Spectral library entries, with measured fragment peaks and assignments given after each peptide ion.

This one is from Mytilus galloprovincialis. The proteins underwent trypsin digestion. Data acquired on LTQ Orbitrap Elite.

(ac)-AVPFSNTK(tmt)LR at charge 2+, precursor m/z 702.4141
104.052 1
110.071 6
112.087 1 imm R-NH3
112.461 2
115.087 2
118.805 2
120.080 4 imm F
124.690 2
136.076 3
141.892 2
144.777 2
145.383 2
146.288 1
158.093 3 y1-NH3+
175.119 10 y1+
187.941 2
211.396 1
211.601 2
213.123 2 b2+
217.133 10
230.170 17 intact tag
232.799 2
245.128 5
248.181 4
251.247 27
255.261 28
261.269 38
280.748 2
288.204 2 y2+
291.246 2
300.319 2
304.442 2
326.276 2
330.130 3
332.162 2 PFS internal
376.277 3
420.348 2
437.489 2
450.623 2
491.438 2
514.295 2
534.219 2
534.397 3
550.013 2
566.273 2
573.341 2
605.851 2
615.366 4
634.871 3
645.466 2 y3+
705.416 6
706.302 3
746.500 3 y4+
770.650 2
802.473 9
807.451 3
843.519 5 y5-NH3+
880.193 2
884.577 3
904.507 8 PFSNTK(tmt) internal
909.999 2
922.134 3
922.510 3
930.559 9 y6-NH3+
937.049 3
947.581 18 y6+
960.544 3
974.643 3
984.340 4
1033.576 4
1034.583 24
1036.588 8
1076.650 3 y7-H2O+
1077.620 7 y7-NH3+
1090.414 4
1094.652 27 y7+
1104.935 4
1117.305 3
1131.672 3
1133.508 4
1173.679 3
1174.677 30 y8-NH3+
1191.704 100 y8+
1193.638 4
1220.870 4
1223.066 3
1229.668 3
1245.690 9
1246.693 10
1247.698 31
1249.700 7
1282.980 3
1323.289 3
1386.096 4
1387.385 3
1405.198 3
Assignment confidence: 99%

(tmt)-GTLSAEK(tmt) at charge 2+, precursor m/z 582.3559
110.071 3
120.080 2
136.076 3
159.133 2
168.419 1
169.616 1
173.150 2
175.119 1
175.156 2
186.153 2
188.160 5
221.588 1
223.786 1
229.166 1
230.170 50 intact tag
240.159 1
248.180 1
253.242 79
253.254 3
255.250 5
255.261 78
257.267 8
259.197 2 a1+
259.275 100
278.637 1
287.192 6 b1+
297.862 1
299.427 2
319.067 1
330.271 2
332.191 1
343.254 2
343.643 1
351.310 4
359.500 1
360.245 6 a2+
368.106 1
368.212 1
375.755 1
376.276 14 y1+
388.239 9 b2+
390.709 1
404.326 1
411.175 2
422.872 1
473.328 8 a3+
476.545 2
477.761 1
487.619 1
500.957 1
501.324 10 b3+
505.318 5 y2+
554.385 3
554.432 1
560.361 3 a4+
562.068 1
565.109 2
576.355 5 y3+
588.355 10 b4+
605.341 1
631.398 2 a5+
645.376 2 y4-H2O+
658.386 1
659.391 6 b5+
663.386 11 y4+
760.435 4 a6+
772.450 2
776.468 6 y5+
788.437 13 b6+
806.450 10
813.761 2
877.515 2 y6+
905.154 2
934.537 13
958.302 2
959.459 2
988.557 7
991.569 3
1005.579 27
1006.579 80
1008.583 31
1035.565 2
1042.489 3
1163.703 11 precursor+
Assignment confidence: 99%

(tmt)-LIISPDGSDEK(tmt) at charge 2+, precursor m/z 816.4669
107.416 2
109.012 2
110.071 2
120.081 2
132.141 6
136.076 4
138.887 2
143.118 5
151.493 2
154.717 2
158.092 2
176.160 3
188.159 6
204.804 2
206.141 2
215.390 2
230.170 87 intact tag
243.652 2
246.125 2
248.181 5
253.242 72
255.248 5
257.255 85
261.269 100
262.038 2
298.969 2
309.838 2
309.908 3
315.259 28 a1+
319.568 2
321.422 3
327.003 3
332.374 1
342.269 3
343.254 53 b1+
351.204 3
364.081 3
376.276 15 y1+
395.262 3
428.344 12 a2+
453.441 3
456.338 56 b2+
472.167 5 PDGSD internal
505.318 29 y2+
518.644 3
532.853 3
541.428 3 a3+
569.424 24 b3+
594.266 3
611.326 3
620.342 3 y3+
628.457 3 a4+
638.442 5 b4-H2O+
656.456 11 b4+
662.755 4
689.439 3
717.147 3
722.109 4
729.399 5
732.330 4
738.087 3
758.349 3
764.399 28 y5+
862.582 3
947.445 3
976.479 49 y7+
1020.464 4
1042.038 4
1063.510 41 y8+
1091.845 4
1127.602 8
1135.793 4
1176.601 14 y9+
1177.584 8
1219.612 4
1289.673 19 y10+
1324.558 5
1402.765 8
1445.226 6
1473.777 12
1474.800 23
1476.790 13
1502.394 4
1519.970 5
1559.572 4
1603.671 6
1616.839 5
Assignment confidence: 99%